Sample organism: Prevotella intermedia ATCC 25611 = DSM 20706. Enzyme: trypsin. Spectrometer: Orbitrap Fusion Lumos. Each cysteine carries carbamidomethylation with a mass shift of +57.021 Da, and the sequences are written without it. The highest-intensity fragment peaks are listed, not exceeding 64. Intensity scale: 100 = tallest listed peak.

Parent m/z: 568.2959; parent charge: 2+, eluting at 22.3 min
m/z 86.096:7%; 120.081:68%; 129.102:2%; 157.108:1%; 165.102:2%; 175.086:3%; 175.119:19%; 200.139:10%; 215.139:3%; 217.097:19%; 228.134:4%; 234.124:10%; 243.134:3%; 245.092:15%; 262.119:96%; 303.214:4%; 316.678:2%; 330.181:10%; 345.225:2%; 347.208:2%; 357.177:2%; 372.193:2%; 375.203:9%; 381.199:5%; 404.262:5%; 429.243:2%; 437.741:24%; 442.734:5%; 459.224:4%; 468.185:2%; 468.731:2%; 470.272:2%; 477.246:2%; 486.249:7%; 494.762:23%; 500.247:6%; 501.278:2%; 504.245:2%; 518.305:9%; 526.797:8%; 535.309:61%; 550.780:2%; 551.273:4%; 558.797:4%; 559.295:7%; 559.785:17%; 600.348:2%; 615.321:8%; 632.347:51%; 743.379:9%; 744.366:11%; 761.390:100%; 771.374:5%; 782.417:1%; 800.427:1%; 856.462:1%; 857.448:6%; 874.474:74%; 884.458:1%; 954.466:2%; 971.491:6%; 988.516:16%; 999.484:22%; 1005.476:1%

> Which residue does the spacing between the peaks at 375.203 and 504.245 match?
The separation is 129.042, consistent with glutamate (E) at residue mass 129.043.

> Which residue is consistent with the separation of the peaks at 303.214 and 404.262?
The gap amounts to 101.048; the matching residue is threonine (T) at residue mass 101.048.

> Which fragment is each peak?
761.390 (y6), 262.119 (b2), 874.474 (y7), 120.081 (immonium F), 632.347 (y5), 437.741 (y7++), 494.762 (y8++), 175.119 (y1), 559.785 (precursor-NH3++), 988.516 (y8), 245.092 (b2-NH3), 744.366 (y6-NH3), 234.124 (a2), 200.139 (NI-CO internal), 518.305 (y4), 375.203 (b3), 743.379 (y6-H2O), 615.321 (y5-NH3), 486.249 (y8-NH3++), 86.096 (immonium L/I), 559.295 (precursor-H2O++), 857.448 (y7-NH3), 971.491 (y8-NH3), 404.262 (y3), 381.199 (y6++), 228.134 (NI internal), 303.214 (y2), 243.134 (IE internal), 215.139 (IE-CO internal), 316.678 (y5++), 357.177 (NIE internal), 372.193 (y6-H2O++), 504.245 (b4), 501.278 (y4-NH3), 347.208 (a3), 157.108 (y1-H2O), 856.462 (y7-H2O)

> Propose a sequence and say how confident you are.
FNIENNTKR
Conf.: firm
Other candidates: -